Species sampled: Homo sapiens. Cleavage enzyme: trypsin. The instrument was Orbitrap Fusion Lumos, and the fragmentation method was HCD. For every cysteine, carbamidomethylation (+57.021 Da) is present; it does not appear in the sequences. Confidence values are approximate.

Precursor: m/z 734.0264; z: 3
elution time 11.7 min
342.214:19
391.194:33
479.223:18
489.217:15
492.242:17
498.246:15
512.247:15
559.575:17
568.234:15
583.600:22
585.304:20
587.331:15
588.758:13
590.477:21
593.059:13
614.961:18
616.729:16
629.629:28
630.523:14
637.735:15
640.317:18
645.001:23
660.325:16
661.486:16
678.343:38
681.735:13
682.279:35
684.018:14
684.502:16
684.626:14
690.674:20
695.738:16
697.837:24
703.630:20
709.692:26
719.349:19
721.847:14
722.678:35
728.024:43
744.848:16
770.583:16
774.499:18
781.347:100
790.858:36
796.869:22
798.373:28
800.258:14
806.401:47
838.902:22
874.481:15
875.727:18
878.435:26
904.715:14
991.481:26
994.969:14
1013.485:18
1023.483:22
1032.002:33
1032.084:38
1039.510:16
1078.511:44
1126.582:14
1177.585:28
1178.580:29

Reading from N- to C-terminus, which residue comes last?
R = arginine.

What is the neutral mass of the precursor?
2199.057 Da; that is (m/z − 1.00728) times 3.

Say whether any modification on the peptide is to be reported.
Yes, namely a diglycine remnant of ubiquitin on K8.

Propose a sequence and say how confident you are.
HSEDVNVK(gg)VSNAQSVTSER
Estimated confidence: near certain
Other contenders: none in contention

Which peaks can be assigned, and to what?
781.347: b7+; 806.401: y7+; 1078.511: y10+; 728.024: precursor-H2O+++; 678.343: y6+; 682.279: b6+; 1032.002: y18++; 391.194: y3+; 1178.580: y11+ M+1; 1177.585: y11+; 991.481: y9+; 697.837: b12++; 1023.483: b8+; 796.869: b14-NH3++; 1013.485: b18++; 492.242: y4+; 660.325: y6-H2O+; 512.247: b8++; 568.234: b5+